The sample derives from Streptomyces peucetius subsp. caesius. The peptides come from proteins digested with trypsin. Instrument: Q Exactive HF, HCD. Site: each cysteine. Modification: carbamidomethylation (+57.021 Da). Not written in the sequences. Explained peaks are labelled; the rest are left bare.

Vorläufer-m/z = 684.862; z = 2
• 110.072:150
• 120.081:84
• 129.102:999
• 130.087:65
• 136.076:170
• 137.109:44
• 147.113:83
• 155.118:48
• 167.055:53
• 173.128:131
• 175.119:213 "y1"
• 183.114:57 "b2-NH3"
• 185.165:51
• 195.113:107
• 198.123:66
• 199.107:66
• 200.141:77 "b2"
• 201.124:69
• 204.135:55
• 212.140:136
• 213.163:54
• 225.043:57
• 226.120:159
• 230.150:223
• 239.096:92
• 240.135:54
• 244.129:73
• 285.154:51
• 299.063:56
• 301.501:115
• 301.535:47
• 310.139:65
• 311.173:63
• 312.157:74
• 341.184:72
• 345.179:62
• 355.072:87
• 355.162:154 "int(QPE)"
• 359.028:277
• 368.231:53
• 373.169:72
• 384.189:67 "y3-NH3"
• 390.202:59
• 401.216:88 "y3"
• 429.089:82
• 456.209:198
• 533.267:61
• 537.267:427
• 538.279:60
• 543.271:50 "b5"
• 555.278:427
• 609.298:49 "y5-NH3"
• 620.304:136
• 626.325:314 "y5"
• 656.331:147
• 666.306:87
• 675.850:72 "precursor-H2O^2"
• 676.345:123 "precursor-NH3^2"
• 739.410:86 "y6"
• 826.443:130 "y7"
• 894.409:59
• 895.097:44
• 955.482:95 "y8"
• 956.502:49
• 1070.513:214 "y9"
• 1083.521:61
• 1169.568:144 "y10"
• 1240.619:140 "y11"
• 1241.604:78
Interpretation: KAVDESIPQPER
Est. probability: 0.99
Next best: -
PTMs: none
Molecular formula: C58H97N17O21
Calculated mass: 1367.7045 Da
Intensity explained: 25%
Source protein: Elongation factor Tu (tuf, A0ABY6ICY7)
Species: Streptomyces peucetius
Neutral mass: 1367.709 Da
Specificity: one end was not made by the enzyme
Order not fixed by the main ion series: P8-Q9, P10-E11